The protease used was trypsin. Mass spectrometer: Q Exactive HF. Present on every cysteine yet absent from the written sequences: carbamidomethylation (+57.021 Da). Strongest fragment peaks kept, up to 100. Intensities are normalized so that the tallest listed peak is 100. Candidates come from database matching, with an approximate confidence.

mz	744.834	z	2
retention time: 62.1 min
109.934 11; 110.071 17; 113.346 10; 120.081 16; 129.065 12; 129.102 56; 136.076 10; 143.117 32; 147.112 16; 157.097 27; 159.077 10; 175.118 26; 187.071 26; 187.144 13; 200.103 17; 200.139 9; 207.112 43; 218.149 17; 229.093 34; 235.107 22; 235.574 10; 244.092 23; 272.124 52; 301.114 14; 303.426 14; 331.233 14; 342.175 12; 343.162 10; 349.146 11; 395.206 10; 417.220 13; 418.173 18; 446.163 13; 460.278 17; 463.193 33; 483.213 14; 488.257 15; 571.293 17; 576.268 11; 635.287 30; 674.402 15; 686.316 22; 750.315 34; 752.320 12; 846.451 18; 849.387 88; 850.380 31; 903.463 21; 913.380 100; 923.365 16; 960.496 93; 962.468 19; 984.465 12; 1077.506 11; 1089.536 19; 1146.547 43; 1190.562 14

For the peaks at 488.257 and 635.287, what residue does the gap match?
Gap: 147.030 | Match: methionine (M) with oxidation | Residue mass: 147.035

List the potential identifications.
SFNNIYDM(ox)AQNR
Probability correct: 99%

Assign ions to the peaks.
- 120.081: immonium F
- 136.076: immonium Y
- 175.118: y1
- 207.112: a2
- 235.107: b2
- 342.175: int. NNI
- 349.146: b3
- 417.220: y3
- 446.163: b4-NH3
- 463.193: b4
- 488.257: y4
- 571.293: y5-CH4SO
- 576.268: b5
- 635.287: y5
- 686.316: y6-CH4SO
- 750.315: y6
- 913.380: y7
- 962.468: y8-CH4SO
Probably co-isolated: GVDAGEGGGDTIELAK (2+), giving y1 147.112, b2 157.097, y2 218.149, b3 272.124, y3 331.233, b4 343.162, y4 460.278, y6 674.402, y8 846.451, y10 960.496, y11 1089.536